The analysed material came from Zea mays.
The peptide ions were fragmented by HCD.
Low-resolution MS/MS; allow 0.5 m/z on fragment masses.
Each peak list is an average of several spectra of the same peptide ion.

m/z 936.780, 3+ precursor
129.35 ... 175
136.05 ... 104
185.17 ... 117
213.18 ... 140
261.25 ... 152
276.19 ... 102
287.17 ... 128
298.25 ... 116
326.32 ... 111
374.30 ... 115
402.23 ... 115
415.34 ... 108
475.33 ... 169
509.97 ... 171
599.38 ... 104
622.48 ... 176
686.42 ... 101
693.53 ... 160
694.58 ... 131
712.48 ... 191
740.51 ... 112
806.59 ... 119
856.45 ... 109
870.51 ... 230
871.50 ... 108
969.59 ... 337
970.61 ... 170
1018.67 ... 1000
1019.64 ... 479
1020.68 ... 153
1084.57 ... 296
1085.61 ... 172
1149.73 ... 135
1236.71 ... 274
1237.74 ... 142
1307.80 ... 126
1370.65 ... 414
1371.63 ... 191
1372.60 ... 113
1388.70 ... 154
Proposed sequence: LPSPMGESAVDC(cam)GSLASMPDIAFTIGGK
Posterior probability: 99%
Modified residues: carbamidomethylation on C12; Formula: C120H194N30O41S3; Calculated mass: 2807.3180 Da; Intensity explained: 74%; Bond coverage: 16 of 27; Order taken from the database: L1-S3, P4-E7, S8-A9, C12-S14, P19-D20, G26-K28
Fragment ions:
ion	m/z
y3	261.25
b3	298.25
y4	374.30
y5	475.33
y10²⁺	509.97
y6	622.48
y7	693.53
b7	712.48
y8	806.59
b9	870.51
b9 M+1	871.50
b10	969.59
b10 M+1	970.61
y10	1018.67
y10 M+1	1019.64
b11	1084.57
b11 M+1	1085.61
y11	1149.73
y12	1236.71
y12 M+1	1237.74
y13	1307.80
b14-H2O	1370.65
b14-H2O M+1	1371.63
b14	1388.70